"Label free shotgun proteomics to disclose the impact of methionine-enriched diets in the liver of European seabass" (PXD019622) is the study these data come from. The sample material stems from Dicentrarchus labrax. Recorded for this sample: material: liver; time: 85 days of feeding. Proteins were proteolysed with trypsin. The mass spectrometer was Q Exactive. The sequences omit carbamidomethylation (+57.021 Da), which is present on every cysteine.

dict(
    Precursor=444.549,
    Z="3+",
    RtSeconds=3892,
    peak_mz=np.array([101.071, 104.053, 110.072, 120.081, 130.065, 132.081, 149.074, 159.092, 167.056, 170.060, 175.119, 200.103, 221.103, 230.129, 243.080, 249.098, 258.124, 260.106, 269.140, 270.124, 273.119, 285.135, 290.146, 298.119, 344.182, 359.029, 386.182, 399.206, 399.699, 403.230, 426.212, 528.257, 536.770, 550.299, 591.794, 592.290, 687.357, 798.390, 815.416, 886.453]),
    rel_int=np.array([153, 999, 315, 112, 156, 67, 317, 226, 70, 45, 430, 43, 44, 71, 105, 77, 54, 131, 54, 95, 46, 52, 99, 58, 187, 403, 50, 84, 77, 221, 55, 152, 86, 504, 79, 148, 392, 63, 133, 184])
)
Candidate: MQWAQHFIDR, very strong
Formula: C60H86N18O15S
Theoretical neutral mass: 1330.6241 Da
Matched intensity: 78%
Cleavages seen: 8 of 9
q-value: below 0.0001
Neutral mass: 1330.625 Da
Order not shown by the fragments: M1-Q2
Interpreted peaks: 101.071: imm Q, 104.053: imm M, 110.072: imm H, 120.081: imm F, 159.092: imm W, 175.119: y1+, 200.103: internal AQ, 230.129: internal WA-CO, 243.080: b2-NH3+, 258.124: internal WA, 260.106: b2+, 273.119: y2-NH3+, 285.135: internal HF, 290.146: y2+, 344.182: y5++, 386.182: internal QWA, 399.206: y6-H2O++, 399.699: y6-NH3++, 403.230: y3+, 528.257: y8-NH3++, 536.770: y8++, 550.299: y4+, 591.794: y9-H2O++, 592.290: y9-NH3++, 687.357: y5+, 798.390: y6-NH3+, 815.416: y6+, 886.453: y7+